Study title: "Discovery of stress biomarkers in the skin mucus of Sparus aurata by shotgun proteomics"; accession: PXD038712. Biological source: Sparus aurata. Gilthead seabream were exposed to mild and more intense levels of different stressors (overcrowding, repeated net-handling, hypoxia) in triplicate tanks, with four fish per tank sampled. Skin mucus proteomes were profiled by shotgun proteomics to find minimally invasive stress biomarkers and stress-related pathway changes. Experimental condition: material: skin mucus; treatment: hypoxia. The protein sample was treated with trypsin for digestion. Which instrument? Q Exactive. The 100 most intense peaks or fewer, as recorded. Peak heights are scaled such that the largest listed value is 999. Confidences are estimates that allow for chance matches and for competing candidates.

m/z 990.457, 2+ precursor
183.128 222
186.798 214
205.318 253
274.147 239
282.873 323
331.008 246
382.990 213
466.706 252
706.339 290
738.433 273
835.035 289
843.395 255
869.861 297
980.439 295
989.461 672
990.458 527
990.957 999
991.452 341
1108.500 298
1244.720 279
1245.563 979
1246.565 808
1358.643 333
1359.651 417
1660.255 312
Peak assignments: 990.957 prec++ isotope | 1245.563 y10 | 1246.565 y10 isotope | 990.458 prec++ | 1359.651 y11 isotope | 991.452 prec++ 2nd isotope | 1358.643 y11 | 1108.500 y9 | 980.439 y8 | 843.395 y14++
Proposed peptide: MYNNVLHQC(cam)EINSTTR (prob. 0.90)
Modifications: carbamidomethylation on C9; Monoisotopic mass: 1978.8989 Da; Share of listed intensity explained: 55%; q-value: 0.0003; Neutral mass: 1978.899 Da; Order not shown by the fragments: M1-Y2, N3-V5, C9-R16